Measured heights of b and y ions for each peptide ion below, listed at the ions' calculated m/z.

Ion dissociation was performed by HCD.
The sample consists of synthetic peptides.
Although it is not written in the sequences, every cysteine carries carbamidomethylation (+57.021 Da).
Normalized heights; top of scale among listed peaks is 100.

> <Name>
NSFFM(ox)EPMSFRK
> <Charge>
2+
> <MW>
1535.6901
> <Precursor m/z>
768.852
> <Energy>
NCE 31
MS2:
147.113|23% <y1>
202.082|21% <b2>
303.214|4% <y2>
349.151|41% <b3>
383.207|3% <y6++>
450.282|7% <y3>
496.219|7% <b4>
521.246|7% <y8++>
537.314|13% <y4>
594.781|20% <y9++>
668.315|24% <y10++>
711.831|13% <y11++>
765.408|100% <y6>
894.450|37% <y7>
1041.486|31% <y8>
1188.554|26% <y9>
1335.622|5% <y10>
END

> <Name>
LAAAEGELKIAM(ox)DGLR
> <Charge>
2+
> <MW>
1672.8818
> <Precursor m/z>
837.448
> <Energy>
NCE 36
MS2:
175.119|24% <y1>
185.128|70% <b2>
256.166|69% <b3>
288.203|2% <y2>
327.203|13% <b4>
345.224|100% <y3>
456.245|4% <b5>
460.251|12% <y4>
460.255|12% <y8++>
513.267|4% <b6>
516.797|3% <y9++>
607.287|4% <y5>
609.829|3% <y11++>
674.350|3% <y12++>
678.324|30% <y6>
709.869|7% <y13++>
745.388|11% <y14++>
755.393|3% <b8>
780.906|4% <y15++>
791.408|31% <y7>
883.488|3% <b9>
919.503|24% <y8>
996.572|3% <b10>
1032.587|14% <y9>
1161.630|3% <y10>
1218.651|18% <y11>
1347.694|9% <y12>
1418.731|3% <y13>
END

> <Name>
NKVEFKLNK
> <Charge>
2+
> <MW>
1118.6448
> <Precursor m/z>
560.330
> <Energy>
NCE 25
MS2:
147.113|9% <y1>
243.145|46% <b2>
261.156|12% <y2>
325.205|1% <y5++>
342.214|38% <b3>
374.240|8% <y3>
430.255|1% <b7++>
439.261|2% <y7++>
471.256|10% <b4>
487.277|3% <b8++>
502.335|6% <y4>
503.308|20% <y8++>
618.325|4% <b5>
649.403|19% <y5>
746.420|4% <b6>
778.446|64% <y6>
859.504|12% <b7>
877.514|100% <y7>
973.547|6% <b8>
END

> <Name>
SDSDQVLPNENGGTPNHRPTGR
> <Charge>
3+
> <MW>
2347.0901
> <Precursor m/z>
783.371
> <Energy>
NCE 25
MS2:
203.066|4% <b2>
290.098|2% <b3>
405.125|3% <b4>
430.241|2% <y4>
533.184|7% <b5>
632.252|12% <b6>
632.319|2% <y12++>
696.840|2% <y13++>
745.336|6% <b7>
753.861|2% <y14++>
802.388|100% <y15++>
858.930|63% <y16++>
908.464|24% <y17++>
972.493|6% <y18++>
1030.007|2% <y19++>
1073.523|4% <y20++>
END

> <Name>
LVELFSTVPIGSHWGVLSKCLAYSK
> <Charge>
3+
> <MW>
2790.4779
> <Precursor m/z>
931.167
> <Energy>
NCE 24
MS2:
147.113|2% <y1>
213.160|32% <b2>
234.145|4% <y2>
342.202|48% <b3>
397.208|4% <y3>
455.286|29% <b4>
602.355|14% <b5>
689.387|5% <b6>
846.930|5% <y15++>
889.503|6% <b8>
951.998|100% <y17++>
1001.533|27% <y18++>
1052.056|16% <y19++>
1069.571|4% <y9>
1095.572|51% <y20++>
1169.107|36% <y21++>
1225.649|12% <y22++>
1225.661|12% <y11>
1290.170|11% <y23++>
END

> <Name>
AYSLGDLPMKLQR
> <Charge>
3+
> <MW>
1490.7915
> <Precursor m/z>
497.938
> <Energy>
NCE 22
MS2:
175.119|1% <y1>
235.108|14% <b2>
322.140|4% <b3>
386.729|2% <y6++>
443.271|5% <y7++>
500.784|1% <y8++>
529.295|22% <y9++>
585.837|14% <y10++>
629.353|100% <y11++>
710.884|4% <y12++>
772.450|2% <y6>
END